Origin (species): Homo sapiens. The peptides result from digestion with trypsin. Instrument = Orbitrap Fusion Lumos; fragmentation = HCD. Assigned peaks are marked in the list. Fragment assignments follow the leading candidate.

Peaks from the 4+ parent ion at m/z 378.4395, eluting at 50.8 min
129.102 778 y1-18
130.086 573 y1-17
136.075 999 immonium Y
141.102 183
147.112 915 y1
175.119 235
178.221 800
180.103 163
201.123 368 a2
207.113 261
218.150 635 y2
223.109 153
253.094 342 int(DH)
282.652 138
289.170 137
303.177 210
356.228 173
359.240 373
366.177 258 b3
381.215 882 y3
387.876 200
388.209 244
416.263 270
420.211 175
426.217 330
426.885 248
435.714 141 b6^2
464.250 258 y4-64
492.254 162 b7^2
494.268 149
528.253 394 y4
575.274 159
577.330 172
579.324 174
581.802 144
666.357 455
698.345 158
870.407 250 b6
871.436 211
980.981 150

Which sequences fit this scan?
  LDHK(gg)FDLM(ox)YAK [99%]

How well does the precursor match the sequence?
Error in ppm: +0.2 (calculated m/z 378.4394).

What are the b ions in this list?
b3, b6 and b7.

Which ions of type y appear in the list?
y1, y2, y3 and y4.